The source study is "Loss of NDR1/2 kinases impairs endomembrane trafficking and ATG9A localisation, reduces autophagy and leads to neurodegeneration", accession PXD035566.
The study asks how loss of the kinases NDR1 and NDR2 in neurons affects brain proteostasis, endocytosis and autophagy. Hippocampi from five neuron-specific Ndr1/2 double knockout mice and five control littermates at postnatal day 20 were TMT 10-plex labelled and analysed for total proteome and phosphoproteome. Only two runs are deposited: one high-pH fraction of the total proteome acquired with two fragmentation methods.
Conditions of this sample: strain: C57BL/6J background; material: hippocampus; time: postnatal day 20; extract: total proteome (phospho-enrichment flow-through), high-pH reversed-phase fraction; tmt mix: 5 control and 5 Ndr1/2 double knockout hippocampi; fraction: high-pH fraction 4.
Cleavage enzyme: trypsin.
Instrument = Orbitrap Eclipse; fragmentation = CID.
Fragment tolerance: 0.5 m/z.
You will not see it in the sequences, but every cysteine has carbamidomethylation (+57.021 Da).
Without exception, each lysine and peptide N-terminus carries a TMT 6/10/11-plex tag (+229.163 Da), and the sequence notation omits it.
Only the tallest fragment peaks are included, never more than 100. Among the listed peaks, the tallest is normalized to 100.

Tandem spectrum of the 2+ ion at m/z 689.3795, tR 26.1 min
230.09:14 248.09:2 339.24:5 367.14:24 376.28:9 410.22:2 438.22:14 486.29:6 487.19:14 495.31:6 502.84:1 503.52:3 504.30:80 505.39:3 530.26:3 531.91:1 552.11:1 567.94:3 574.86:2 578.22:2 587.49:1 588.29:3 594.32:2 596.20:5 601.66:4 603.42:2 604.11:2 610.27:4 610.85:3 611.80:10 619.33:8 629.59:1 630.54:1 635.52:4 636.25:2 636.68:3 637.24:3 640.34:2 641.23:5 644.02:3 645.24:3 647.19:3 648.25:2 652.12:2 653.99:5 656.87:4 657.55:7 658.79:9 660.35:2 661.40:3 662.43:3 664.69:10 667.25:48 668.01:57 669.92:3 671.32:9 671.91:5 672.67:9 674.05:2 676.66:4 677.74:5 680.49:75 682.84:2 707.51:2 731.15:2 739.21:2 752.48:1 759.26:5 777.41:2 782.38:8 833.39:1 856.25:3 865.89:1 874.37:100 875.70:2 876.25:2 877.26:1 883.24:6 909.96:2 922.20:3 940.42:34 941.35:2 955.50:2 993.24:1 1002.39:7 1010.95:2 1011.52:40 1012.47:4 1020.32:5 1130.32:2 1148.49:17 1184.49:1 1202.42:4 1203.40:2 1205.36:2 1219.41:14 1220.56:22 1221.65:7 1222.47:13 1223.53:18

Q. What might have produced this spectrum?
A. HAGTYDQK
Probability: 0.99
Alternatives: none found

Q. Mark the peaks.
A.
  339.24 a1
  367.14 b1
  376.28 y1
  438.22 b2
  486.29 y2-H2O
  487.19 y2-NH3
  495.31 b3
  504.30 y2
  505.39 y2 isotope
  596.20 b4
  619.33 y3
  680.49 precursor-H2O 2+
  759.26 b5
  782.38 y4
  874.37 b6
  940.42 y6
  941.35 y6 isotope
  1002.39 b7
  1011.52 y7
  1012.47 y7 isotope

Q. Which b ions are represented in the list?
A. b1, b2, b3, b4, b5, b6 and b7.

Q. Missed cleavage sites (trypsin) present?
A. Missed sites: 0.

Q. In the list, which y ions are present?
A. y1, y2, y3, y4, y6 and y7.

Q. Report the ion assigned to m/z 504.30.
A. m/z 504.30: y2, the last 2 residues (QK), charge 1+.